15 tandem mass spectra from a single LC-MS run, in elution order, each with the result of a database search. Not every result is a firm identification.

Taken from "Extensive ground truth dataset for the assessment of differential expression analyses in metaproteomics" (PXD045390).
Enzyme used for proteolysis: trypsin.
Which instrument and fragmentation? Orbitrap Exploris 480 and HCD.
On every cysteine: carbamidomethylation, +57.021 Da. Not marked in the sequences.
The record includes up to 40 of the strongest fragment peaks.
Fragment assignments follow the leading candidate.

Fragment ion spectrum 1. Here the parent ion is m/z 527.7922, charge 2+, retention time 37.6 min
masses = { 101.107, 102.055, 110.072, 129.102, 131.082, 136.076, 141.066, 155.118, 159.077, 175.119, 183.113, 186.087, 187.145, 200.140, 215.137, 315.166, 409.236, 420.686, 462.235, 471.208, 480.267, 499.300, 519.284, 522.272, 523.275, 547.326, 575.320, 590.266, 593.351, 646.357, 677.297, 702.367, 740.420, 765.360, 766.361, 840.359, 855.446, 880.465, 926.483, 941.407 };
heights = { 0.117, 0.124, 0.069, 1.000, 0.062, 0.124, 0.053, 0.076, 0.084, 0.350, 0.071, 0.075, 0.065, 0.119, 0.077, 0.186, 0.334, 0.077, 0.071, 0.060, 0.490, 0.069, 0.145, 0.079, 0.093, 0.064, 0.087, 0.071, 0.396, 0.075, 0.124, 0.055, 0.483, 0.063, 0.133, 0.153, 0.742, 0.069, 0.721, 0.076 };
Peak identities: 101.107 is a1 | 110.072 is immonium H | 175.119 is y1 | 183.113 is b2-NH3 | 200.140 is b2 | 315.166 is b3 | 462.235 is b4 | 480.267 is y4 | 519.284 is p-NH3²⁺ | 547.326 is a5 | 575.320 is b5 | 593.351 is y5 | 646.357 is b6 | 740.420 is y6 | 855.446 is y7 | 880.465 is b8 | 926.483 is y8
Match: KADFIAPHR
P(correct): 99%
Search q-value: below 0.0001
Observed mass: 1053.570 Da
Probably co-isolated: LTYSHYDR/2 at m/z 527.75, with 215.137 is b2 | 590.266 is y4 | 677.297 is y5 | 765.360 is b6 | 840.359 is y6 | 941.407 is y7

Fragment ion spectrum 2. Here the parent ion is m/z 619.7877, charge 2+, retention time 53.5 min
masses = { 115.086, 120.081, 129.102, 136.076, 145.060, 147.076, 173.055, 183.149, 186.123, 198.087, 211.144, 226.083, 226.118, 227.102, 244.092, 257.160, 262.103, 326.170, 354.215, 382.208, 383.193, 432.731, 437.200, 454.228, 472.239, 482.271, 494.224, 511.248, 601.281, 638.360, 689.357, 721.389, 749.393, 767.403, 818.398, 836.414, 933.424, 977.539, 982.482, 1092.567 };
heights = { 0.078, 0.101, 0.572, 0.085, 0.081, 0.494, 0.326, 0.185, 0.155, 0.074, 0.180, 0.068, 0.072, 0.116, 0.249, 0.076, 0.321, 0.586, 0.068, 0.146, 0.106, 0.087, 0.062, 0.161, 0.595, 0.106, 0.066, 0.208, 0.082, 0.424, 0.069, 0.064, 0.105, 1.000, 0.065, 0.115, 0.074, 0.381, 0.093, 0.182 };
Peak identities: 120.081 is immonium F | 689.357 is y6 | 818.398 is y7 | 933.424 is y8
Match: ASFDETVEANR
P(correct): 90%
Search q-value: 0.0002
Observed mass: 1237.561 Da
Probably co-isolated: AGKPQGVEPLDGA/2 at m/z 619.82, with 147.076 is y2 | 257.160 is b3 | 262.103 is y3 | 354.215 is b4 | 472.239 is y5 | 482.271 is b5 | 601.281 is y6 | 638.360 is b7 | 767.403 is b8 | 977.539 is b10 | 982.482 is y10 | 1092.567 is b11

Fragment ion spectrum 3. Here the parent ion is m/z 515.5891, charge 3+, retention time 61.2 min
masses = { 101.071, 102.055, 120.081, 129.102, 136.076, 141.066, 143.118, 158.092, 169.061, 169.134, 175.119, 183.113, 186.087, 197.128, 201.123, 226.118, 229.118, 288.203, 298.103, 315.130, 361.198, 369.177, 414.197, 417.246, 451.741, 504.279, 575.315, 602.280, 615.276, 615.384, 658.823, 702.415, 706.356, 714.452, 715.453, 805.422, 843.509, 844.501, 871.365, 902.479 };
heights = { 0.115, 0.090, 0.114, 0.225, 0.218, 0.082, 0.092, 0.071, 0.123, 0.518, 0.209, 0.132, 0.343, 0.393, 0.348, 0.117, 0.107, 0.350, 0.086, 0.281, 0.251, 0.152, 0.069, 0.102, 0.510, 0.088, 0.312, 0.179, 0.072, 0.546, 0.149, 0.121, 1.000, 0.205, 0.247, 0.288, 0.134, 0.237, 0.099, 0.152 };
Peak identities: 102.055 is a1 | 120.081 is immonium F | 158.092 is y1-NH3 | 175.119 is y1 | 201.123 is a2 | 229.118 is b2 | 361.198 is y2 | 602.280 is y9²⁺ | 658.823 is y10²⁺ | 871.365 is y6
Match: EVLGFKEEHDWR
P(correct): 90%
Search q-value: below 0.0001
Observed mass: 1543.745 Da
Probably co-isolated: GAPVMATDLR/2 at m/z 515.77, with 226.118 is b3 | 288.203 is y2 | 504.279 is y4 | 575.315 is y5 | 706.356 is y6 | 805.422 is y7 | 902.479 is y8

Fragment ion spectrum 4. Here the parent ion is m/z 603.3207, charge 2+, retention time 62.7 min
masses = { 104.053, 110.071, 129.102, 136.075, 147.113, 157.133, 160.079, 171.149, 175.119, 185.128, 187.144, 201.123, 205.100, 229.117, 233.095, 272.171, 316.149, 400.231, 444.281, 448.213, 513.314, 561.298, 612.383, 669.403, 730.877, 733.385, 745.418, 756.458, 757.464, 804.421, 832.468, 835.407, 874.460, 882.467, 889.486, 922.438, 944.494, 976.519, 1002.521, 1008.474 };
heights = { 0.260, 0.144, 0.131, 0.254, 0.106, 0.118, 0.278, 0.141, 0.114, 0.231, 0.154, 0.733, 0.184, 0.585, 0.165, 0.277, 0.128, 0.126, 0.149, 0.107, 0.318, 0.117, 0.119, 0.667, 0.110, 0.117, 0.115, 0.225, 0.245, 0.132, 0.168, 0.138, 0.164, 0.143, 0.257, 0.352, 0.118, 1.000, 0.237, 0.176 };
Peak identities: 136.075 is immonium Y | 175.119 is y1 | 201.123 is a2 | 229.117 is b2 | 272.171 is y2 | 316.149 is b3 | 400.231 is y3 | 513.314 is y4 | 612.383 is y5 | 669.403 is y6 | 832.468 is y7 | 889.486 is y8 | 976.519 is y9
Match: VESGYGVLQPR isolated at M+1
P(correct): 90%
Observed mass: 1204.627 Da (M+1 peak)

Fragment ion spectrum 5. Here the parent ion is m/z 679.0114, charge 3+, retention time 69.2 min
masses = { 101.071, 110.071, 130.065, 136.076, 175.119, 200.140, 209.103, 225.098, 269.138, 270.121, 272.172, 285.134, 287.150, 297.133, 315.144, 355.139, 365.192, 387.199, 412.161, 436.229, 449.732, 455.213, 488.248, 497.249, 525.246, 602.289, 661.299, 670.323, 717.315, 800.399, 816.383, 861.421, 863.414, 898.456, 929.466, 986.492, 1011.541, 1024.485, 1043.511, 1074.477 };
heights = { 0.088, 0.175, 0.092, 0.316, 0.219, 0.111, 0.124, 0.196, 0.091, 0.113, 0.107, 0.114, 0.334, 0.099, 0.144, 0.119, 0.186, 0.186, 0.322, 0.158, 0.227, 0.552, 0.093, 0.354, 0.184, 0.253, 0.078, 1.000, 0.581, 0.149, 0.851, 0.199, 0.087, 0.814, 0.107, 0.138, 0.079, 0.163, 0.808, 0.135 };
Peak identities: 110.071 is immonium H | 136.076 is immonium Y | 175.119 is y1 | 200.140 is a2 | 365.192 is b3 | 436.229 is b4 | 449.732 is y8²⁺ | 800.399 is y15²⁺ | 861.421 is b9 | 898.456 is y8 | 1011.541 is y9 | 1024.485 is b10
Match: NLHAPAAGEYLPGHTSMIR
P(correct): 90%
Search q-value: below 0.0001
Observed mass: 2034.012 Da
Probably co-isolated: QWGGIVDNTPDR/2 at m/z 679.32, with 315.144 is b2 | 387.199 is y3 | 488.248 is y4 | 602.289 is y5 | 717.315 is y6 | 816.383 is y7 | 929.466 is y8 | 986.492 is y9 | 1043.511 is y10

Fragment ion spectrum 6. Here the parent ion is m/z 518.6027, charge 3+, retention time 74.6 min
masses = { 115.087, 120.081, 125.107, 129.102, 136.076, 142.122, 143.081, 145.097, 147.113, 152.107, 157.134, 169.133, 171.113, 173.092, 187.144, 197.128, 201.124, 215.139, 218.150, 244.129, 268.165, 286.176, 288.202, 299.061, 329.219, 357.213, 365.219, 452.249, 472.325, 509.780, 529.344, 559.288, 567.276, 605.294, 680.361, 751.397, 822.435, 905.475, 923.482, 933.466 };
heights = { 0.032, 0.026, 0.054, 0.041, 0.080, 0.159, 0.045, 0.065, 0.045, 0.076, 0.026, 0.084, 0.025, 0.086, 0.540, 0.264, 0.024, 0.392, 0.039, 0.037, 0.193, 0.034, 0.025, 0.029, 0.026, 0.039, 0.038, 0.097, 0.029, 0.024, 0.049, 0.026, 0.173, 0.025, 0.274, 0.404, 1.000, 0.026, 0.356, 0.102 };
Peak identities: 120.081 is immonium F | 136.076 is immonium Y | 288.202 is y2 | 472.325 is y4 | 529.344 is y5 | 559.288 is b5
Match: KGFPESYDTGAILR
P(correct): 90%
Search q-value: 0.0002
Observed mass: 1552.786 Da
Probably co-isolated: LTAALDSFAK/2 at m/z 518.79, with 147.113 is y1 | 215.139 is b2 | 218.150 is y2 | 286.176 is b3 | 357.213 is b4 | 365.219 is y3 | 452.249 is y4 | 567.276 is y5 | 680.361 is y6 | 751.397 is y7 | 822.435 is y8 | 923.482 is y9

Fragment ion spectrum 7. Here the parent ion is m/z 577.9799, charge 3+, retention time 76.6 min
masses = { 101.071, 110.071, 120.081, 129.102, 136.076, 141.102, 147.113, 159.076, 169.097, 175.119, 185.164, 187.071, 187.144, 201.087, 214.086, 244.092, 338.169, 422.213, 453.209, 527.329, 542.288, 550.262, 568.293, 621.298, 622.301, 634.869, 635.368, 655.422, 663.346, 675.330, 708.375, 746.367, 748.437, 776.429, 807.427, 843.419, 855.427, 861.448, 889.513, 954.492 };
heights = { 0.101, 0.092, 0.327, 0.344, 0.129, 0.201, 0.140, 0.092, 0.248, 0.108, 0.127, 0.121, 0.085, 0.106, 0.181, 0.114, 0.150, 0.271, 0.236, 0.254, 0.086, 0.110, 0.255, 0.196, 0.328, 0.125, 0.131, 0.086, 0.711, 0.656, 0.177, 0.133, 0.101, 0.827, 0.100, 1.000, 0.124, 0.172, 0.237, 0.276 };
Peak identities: 101.071 is immonium Q | 110.071 is immonium H | 141.102 is int(PA-CO) | 169.097 is int(PA) | 338.169 is y6²⁺ | 422.213 is y8²⁺ | 453.209 is b4 | 550.262 is b5 | 663.346 is b6 | 675.330 is y6 | 746.367 is y7 | 748.437 is a7 | 776.429 is b7 | 843.419 is y8 | 889.513 is b8
Match: HSVEPILLPAPTSQKD
P(correct): 90%
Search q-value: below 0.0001
Observed mass: 1730.918 Da

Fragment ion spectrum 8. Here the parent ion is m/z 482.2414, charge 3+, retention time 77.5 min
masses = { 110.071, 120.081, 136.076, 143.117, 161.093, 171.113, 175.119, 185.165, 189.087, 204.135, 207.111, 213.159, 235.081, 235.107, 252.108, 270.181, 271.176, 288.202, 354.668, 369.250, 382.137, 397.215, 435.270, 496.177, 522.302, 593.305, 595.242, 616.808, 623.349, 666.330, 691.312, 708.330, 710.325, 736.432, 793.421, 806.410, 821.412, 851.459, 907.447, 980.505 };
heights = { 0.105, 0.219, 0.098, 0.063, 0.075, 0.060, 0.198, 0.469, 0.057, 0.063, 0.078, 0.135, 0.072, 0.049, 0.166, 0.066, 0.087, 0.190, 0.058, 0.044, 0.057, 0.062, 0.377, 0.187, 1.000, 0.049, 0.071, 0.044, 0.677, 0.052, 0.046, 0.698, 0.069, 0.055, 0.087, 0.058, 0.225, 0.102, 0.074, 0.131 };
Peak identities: 120.081 is immonium F | 136.076 is immonium Y | 143.117 is a2 | 171.113 is b2 | 204.135 is y2 | 806.410 is y7 | 907.447 is y8
Match: LGGFYTMLKDDGK
P(correct): 90%
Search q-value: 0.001
Observed mass: 1443.702 Da

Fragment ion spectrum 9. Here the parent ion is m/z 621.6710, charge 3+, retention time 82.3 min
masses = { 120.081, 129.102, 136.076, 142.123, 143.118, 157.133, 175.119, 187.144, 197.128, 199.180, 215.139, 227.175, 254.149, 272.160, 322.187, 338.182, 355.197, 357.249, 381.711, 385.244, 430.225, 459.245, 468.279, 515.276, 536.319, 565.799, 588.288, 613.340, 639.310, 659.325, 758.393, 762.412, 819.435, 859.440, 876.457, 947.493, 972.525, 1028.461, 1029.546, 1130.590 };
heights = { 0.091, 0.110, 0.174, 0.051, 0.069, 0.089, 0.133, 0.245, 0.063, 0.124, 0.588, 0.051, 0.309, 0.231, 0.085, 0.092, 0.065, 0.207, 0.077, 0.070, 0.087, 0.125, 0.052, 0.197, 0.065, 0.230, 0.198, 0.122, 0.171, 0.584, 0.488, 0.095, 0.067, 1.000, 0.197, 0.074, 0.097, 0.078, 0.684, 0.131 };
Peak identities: 120.081 is immonium F | 136.076 is immonium Y | 175.119 is y1 | 199.180 is a2 | 227.175 is b2 | 322.187 is y2 | 355.197 is int(EKP) | 381.711 is y6²⁺ | 468.279 is int(IEKP) | 536.319 is y4 | 762.412 is y6 | 819.435 is y7 | 876.457 is y8 | 947.493 is y9
Match: LIEKPATYAGGPETLFR
P(correct): 99%
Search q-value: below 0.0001
Observed mass: 1861.991 Da

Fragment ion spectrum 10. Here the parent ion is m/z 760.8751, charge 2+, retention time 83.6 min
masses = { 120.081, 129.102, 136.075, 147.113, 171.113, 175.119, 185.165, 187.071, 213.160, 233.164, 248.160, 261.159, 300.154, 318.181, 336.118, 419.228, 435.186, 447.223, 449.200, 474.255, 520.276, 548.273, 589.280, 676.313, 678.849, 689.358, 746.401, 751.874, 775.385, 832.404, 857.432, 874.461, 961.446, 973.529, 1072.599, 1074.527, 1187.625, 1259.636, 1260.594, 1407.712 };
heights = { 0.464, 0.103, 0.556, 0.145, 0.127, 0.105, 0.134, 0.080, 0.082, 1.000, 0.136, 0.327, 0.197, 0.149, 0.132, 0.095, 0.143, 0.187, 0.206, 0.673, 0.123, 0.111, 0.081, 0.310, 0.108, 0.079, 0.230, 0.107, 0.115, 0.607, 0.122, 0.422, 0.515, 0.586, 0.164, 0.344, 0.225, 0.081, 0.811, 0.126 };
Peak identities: 120.081 is immonium F | 129.102 is y1-H2O | 147.113 is y1 | 187.071 is int(GE) | 233.164 is a2 | 248.160 is y2 | 261.159 is b2 | 300.154 is int(IGE) | 318.181 is b3 | 419.228 is a4 | 447.223 is b4 | 474.255 is y4 | 589.280 is y5 | 676.313 is y6 | 751.874 is p-H2O²⁺ | 775.385 is y7 | 832.404 is y8 | 961.446 is y9 | 1074.527 is y10 | 1260.594 is y12
Match: FIGELEGVSDPETK
P(correct): 99%
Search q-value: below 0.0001
Observed mass: 1519.736 Da
Probably co-isolated: IGYDVVQNESGLVK/2 at m/z 760.90, with 171.113 is b2 | 449.200 is b4 | 548.273 is b5 | 746.401 is y7 | 874.461 is y8 | 973.529 is y9 | 1072.599 is y10 | 1187.625 is y11 | 1407.712 is y13

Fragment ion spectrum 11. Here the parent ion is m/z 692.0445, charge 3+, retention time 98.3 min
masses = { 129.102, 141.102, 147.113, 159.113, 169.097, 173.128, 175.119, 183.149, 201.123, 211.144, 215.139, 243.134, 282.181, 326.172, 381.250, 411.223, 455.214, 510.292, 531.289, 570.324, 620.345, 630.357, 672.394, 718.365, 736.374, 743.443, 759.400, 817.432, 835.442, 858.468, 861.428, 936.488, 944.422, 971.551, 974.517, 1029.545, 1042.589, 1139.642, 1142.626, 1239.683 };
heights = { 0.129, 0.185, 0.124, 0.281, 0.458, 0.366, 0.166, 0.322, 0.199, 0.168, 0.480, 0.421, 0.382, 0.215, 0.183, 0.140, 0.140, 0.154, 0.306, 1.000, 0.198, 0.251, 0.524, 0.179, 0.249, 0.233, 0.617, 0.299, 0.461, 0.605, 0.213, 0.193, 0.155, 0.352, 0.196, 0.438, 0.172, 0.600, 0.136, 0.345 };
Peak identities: 129.102 is a2 | 147.113 is y1 | 326.172 is int(PID) | 455.214 is int(PIDE) | 620.345 is y11²⁺ | 672.394 is y6 | 718.365 is b7-H2O | 736.374 is b7 | 817.432 is b8-H2O | 835.442 is b8 | 1029.545 is y9 | 1142.626 is y10 | 1239.683 is y11
Match: GVIHQNSVPIDELPDSLIK
P(correct): 90%
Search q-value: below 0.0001
Observed mass: 2073.112 Da
Probably co-isolated: IEPALVEVGLADR/2 at m/z 691.39, with 175.119 is y1 | 243.134 is b2 | 411.223 is b4 | 531.289 is y5 | 630.357 is y6 | 759.400 is y7 | 858.468 is y8 | 971.551 is y9 | 1042.589 is y10 | 1139.642 is y11

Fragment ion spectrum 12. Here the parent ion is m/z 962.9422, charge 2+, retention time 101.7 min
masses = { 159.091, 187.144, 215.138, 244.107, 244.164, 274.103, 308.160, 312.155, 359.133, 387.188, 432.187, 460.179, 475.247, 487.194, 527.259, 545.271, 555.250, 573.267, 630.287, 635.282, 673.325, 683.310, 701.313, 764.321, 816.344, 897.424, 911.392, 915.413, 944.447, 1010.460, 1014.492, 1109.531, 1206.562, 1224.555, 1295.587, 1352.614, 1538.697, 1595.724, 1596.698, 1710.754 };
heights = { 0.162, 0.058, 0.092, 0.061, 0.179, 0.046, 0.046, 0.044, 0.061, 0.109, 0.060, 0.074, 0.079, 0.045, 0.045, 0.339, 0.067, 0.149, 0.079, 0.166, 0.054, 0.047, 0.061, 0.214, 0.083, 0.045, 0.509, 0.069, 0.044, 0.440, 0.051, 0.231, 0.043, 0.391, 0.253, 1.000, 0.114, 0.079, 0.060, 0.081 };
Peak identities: 159.091 is immonium W | 187.144 is a2 | 215.138 is b2 | 244.107 is int(GW) | 244.164 is y2 | 274.103 is int(TDG) | 312.155 is b3-H2O | 359.133 is int(DGW) | 387.188 is b4 | 460.179 is int(TDGW) | 475.247 is y5 | 545.271 is a5 | 555.250 is b5-H2O | 573.267 is b5 | 630.287 is b6 | 635.282 is y6 | 673.325 is a7 | 683.310 is b7-H2O | 701.313 is b7 | 764.321 is y7 | 816.344 is b8 | 897.424 is b9-H2O | 911.392 is y8 | 915.413 is b9 | 1010.460 is y9 | 1014.492 is b10 | 1109.531 is y10 | 1206.562 is y11-H2O | 1224.555 is y11 | 1295.587 is y12 | 1352.614 is y13 | 1538.697 is y14 | 1595.724 is y15 | 1710.754 is y16
Match: LTDGWGADVVFECSGSPK
P(correct): 99%
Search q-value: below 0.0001
Observed mass: 1923.870 Da

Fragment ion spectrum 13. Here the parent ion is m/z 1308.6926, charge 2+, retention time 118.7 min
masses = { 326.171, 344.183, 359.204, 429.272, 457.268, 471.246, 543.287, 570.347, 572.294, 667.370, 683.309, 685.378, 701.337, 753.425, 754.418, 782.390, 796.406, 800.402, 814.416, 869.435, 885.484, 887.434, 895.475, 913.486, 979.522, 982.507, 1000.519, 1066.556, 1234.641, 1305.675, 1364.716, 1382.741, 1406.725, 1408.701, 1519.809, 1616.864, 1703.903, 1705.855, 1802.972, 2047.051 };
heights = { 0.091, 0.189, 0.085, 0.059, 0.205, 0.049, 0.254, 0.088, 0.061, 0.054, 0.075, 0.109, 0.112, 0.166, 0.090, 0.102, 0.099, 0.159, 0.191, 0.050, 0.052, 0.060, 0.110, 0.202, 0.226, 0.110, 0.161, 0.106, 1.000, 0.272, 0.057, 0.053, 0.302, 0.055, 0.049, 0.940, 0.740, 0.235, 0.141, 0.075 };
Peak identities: 326.171 is b3-H2O | 344.183 is b3 | 359.204 is y3 | 429.272 is a4 | 457.268 is b4 | 471.246 is int(EILD) | 543.287 is y5 | 570.347 is b5 | 667.370 is b6-H2O | 685.378 is b6 | 753.425 is y7 | 796.406 is b7-H2O | 814.416 is b7 | 895.475 is b8-H2O | 913.486 is b8 | 979.522 is y9 | 982.507 is b9-H2O | 1000.519 is b9 | 1066.556 is y10 | 1234.641 is y12 | 1305.675 is y13 | 1364.716 is b13-H2O | 1382.741 is b13 | 1406.725 is y14 | 1519.809 is y15 | 1616.864 is y16 | 1703.903 is y17 | 1802.972 is y18 | 2047.051 is y20
Match: LTEILDEVSPITAPASPEPLPSPSR
P(correct): 50%
Also possible: LTELLDEVSPITAPASPEPLPSPSR - 50%
The sequence fits with Ile and with Leu.
Observed mass: 2615.371 Da

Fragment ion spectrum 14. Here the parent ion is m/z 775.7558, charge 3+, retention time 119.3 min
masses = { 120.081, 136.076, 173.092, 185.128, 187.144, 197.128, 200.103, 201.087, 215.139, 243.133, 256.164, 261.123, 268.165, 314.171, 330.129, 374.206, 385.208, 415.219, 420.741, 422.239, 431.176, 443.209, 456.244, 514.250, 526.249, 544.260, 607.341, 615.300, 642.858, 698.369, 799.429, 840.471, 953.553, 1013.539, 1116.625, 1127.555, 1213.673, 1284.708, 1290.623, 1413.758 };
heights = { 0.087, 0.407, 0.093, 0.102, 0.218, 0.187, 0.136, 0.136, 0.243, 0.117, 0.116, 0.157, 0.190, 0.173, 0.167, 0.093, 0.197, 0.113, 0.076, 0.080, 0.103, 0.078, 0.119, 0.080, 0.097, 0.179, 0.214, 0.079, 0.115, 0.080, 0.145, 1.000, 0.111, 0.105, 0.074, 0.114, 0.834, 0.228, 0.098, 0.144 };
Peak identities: 120.081 is immonium F | 136.076 is immonium Y | 173.092 is int(TA) | 185.128 is int(IA) | 187.144 is a2 | 197.128 is b2-H2O | 201.087 is int(AE) | 215.139 is b2 | 243.133 is int(EI) | 256.164 is int(IAA) | 261.123 is int(PY) | 268.165 is y5²⁺ | 314.171 is int(EIA) | 330.129 is int(AEE) | 374.206 is int(PYI) | 385.208 is int(EIAA) | 415.219 is b4 | 420.741 is y8²⁺ | 422.239 is y4 | 431.176 is int(TAEE) | 526.249 is b5-H2O | 544.260 is b5 | 607.341 is y11²⁺ | 642.858 is y12²⁺ | 698.369 is y13-H2O²⁺ | 840.471 is y8 | 953.553 is y9 | 1116.625 is y10 | 1213.673 is y11 | 1284.708 is y12 | 1413.758 is y13
Match: LTAEEIAALEAPYIPHAIAGFK
P(correct): 99%
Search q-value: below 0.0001
Observed mass: 2324.246 Da

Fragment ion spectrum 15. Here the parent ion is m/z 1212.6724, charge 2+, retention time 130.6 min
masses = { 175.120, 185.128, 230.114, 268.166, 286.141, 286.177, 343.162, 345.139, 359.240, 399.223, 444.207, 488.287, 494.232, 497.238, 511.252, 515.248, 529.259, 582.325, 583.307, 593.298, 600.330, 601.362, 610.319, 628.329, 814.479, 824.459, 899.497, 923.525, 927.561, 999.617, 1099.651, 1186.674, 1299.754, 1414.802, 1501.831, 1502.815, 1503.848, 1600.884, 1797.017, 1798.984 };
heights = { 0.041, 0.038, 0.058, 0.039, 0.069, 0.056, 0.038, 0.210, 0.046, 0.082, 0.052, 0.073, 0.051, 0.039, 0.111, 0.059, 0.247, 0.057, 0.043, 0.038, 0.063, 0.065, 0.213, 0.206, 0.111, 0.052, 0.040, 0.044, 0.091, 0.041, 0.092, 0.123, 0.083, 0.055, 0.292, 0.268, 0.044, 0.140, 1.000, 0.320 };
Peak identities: 175.120 is y1 | 185.128 is b2 | 230.114 is int(TQ) | 268.166 is b3-H2O | 286.177 is b3 | 343.162 is int(QDV) | 345.139 is int(TQD) | 359.240 is y3 | 444.207 is int(TQDV) | 488.287 is y4 | 511.252 is b5-H2O | 529.259 is b5 | 601.362 is y5 | 610.319 is b6-H2O | 628.329 is b6 | 814.479 is y7 | 824.459 is b8 | 923.525 is b9 | 927.561 is y8 | 1099.651 is y10 | 1186.674 is y11 | 1299.754 is y12 | 1414.802 is y13 | 1501.831 is y14 | 1600.884 is y15 | 1797.017 is y17
Match: ALTQDVPVVSDLSTAINVIEAIR
P(correct): 99%
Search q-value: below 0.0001
Observed mass: 2423.330 Da